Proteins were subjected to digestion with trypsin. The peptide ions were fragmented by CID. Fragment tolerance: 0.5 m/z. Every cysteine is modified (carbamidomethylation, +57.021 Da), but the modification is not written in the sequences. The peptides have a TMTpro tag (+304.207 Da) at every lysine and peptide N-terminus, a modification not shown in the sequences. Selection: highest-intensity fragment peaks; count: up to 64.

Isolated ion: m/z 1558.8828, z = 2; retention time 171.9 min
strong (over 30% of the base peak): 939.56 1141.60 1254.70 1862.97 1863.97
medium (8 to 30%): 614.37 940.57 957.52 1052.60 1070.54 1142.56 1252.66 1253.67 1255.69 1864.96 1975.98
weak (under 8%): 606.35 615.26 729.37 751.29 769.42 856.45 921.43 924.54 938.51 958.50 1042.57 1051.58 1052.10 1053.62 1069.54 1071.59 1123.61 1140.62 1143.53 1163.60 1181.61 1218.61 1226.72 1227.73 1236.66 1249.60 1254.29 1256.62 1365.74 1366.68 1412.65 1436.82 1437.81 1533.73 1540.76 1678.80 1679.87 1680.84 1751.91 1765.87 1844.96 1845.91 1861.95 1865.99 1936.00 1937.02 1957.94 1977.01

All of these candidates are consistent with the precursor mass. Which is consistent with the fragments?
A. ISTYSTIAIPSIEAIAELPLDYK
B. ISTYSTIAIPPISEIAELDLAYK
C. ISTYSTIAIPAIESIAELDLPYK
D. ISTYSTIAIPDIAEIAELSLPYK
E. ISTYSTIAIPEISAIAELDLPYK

Candidate A. Matched b and y ions by option: 24 for A, 13 for B, 20 for C, 12 for D and 22 for E.

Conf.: near certain
Marked peaks:
* 606.35 = b3
* 614.37 = y2
* 615.26 = y2 iso1
* 729.37 = y3
* 769.42 = b4
* 856.45 = b5
* 921.43 = y5-H2O
* 939.56 = y5
* 940.57 = y5 iso1
* 957.52 = b6
* 958.50 = b6 iso1
* 1042.57 = a7
* 1052.60 = y6 or b7-H2O
* 1070.54 = b7
* 1123.61 = b8-H2O
* 1141.60 = b8
* 1142.56 = b8 iso1
* 1181.61 = y7
* 1226.72 = a9
* 1236.66 = b9-H2O
* 1252.66 = y8
* 1253.67 = y8 iso1
* 1254.70 = b9
* 1255.69 = b9 iso1
* 1365.74 = y9
* 1366.68 = y9 iso1
* 1436.82 = y10
* 1437.81 = y10 iso1
* 1678.80 = y12
* 1679.87 = y12 iso1
* 1680.84 = b13
* 1751.91 = b14
* 1844.96 = y14-H2O
* 1862.97 = y14
* 1863.97 = y14 iso1
* 1936.00 = b16
* 1937.02 = b16 iso1
* 1975.98 = y15
* 1977.01 = y15 iso1